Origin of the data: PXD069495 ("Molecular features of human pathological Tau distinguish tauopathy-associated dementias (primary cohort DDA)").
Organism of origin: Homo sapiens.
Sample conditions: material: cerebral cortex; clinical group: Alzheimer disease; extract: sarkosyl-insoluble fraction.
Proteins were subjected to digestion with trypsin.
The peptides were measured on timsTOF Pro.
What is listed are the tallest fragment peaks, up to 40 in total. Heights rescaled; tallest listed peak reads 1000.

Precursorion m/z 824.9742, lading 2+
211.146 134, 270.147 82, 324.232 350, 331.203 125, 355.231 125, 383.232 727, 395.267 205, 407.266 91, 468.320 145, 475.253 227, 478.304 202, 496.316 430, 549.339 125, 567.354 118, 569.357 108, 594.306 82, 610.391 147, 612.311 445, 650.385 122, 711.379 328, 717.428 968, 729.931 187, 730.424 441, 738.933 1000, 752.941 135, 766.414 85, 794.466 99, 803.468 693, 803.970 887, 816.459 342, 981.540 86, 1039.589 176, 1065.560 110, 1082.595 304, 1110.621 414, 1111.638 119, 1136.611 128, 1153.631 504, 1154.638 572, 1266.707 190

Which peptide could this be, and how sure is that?
TAPLIATR(cit)LVHSGPSK [very likely, 90%]

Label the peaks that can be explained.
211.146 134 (int. PL), 270.147 82 (b3), 324.232 350 (int. PLI), 331.203 125 (y3), 355.231 125 (unknown), 383.232 727 (b4), 395.267 205 (int. APLI), 407.266 91 (unknown), 468.320 145 (a5), 475.253 227 (y5), 478.304 202 (b5-H2O), 496.316 430 (b5), 549.339 125 (b6-H2O), 567.354 118 (b6), 569.357 108 (unknown), 594.306 82 (y6-H2O), 610.391 147 (unknown), 612.311 445 (y6), 650.385 122 (b7-H2O), 711.379 328 (y7), 717.428 968 (unknown), 729.931 187 (y14-H2O++), 730.424 441 (y14-NH3++), 738.933 1000 (y14++), 752.941 135 (unknown), 766.414 85 (unknown), 794.466 99 (unknown), 803.468 693 (unknown), 803.970 887 (unknown), 816.459 342 (precursor-NH3++), 981.540 86 (y9), 1039.589 176 (unknown), 1065.560 110 (y10-NH3), 1082.595 304 (y10), 1110.621 414 (unknown), 1111.638 119 (unknown), 1136.611 128 (y11-NH3), 1153.631 504 (y11), 1154.638 572 (y11 isotope), 1266.707 190 (y12)

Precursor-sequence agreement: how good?
A theoretical m/z of 824.9727 puts the error at +1.8 ppm.

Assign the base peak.
That's y14++ at m/z 738.933, in other words the last 14 residues (PLIATRLVHSGPSK), charge 2+.